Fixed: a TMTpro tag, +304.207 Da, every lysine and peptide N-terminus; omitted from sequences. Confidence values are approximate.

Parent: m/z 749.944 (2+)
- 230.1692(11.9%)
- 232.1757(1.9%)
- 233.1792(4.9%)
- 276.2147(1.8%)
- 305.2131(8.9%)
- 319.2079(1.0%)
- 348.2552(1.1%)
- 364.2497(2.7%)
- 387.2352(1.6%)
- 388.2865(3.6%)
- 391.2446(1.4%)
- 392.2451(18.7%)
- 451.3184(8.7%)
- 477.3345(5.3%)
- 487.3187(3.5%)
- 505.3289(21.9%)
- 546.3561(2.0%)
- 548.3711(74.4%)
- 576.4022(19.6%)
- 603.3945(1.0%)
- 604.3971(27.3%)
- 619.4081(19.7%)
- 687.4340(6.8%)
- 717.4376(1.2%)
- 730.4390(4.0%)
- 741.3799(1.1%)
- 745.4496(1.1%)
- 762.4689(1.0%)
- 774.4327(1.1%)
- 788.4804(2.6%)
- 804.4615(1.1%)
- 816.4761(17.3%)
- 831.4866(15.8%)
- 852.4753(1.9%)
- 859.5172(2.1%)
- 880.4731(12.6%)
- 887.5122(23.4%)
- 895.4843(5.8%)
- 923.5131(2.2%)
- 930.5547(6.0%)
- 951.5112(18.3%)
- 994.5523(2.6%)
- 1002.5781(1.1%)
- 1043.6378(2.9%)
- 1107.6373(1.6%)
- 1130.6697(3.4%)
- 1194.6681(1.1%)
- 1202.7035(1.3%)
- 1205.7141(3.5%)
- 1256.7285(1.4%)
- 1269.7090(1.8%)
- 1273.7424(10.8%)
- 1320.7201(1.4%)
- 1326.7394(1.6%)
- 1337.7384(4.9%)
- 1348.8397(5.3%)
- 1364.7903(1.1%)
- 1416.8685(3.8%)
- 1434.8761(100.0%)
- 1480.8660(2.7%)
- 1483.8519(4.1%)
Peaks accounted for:
451.3184	y1 +K
548.3711	y2 +P
619.4081	y3 +A
895.4843	y5 +M(ox)E
994.5523	y6 +V
1107.6373	y7 +L
392.2451	b1 +S
505.3289	b2 +L
604.3971	b3 +V
880.4731	b5 +M(ox)E
951.5112	b6 +A
730.4390	y4-H2O
831.4866	y5-CH4SO
930.5547	y6-CH4SO
1043.6378	y7-CH4SO
487.3187	b2-H2O
687.4340	b4-CH4SO
816.4761	b5-CH4SO
887.5122	b6-CH4SO
364.2497	a1
477.3345	a2
576.4022	a3
852.4753	a5
923.5131	a6
305.2131	intact tag
Top hit: SLVM(ox)EAPK
Confidence: very high, 99%
Modified residues: oxidation on M4
Formula: C54[13C]14H117N11[15N]4O19S
Intensity explained: 63%
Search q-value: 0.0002
From protein: Delta-sarcoglycan (Sgcd, P82347)
Organism: Mus musculus
Residues whose order the peaks leave open: M4-E5

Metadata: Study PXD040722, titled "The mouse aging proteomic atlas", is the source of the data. Species: Mus musculus. Sample details: strain: C57BL/6J; genotype: wild type; mixed in run: ages 6, 15, 24 and 30 months. Proteolysis: trypsin. Spectra were acquired on Orbitrap Fusion Lumos.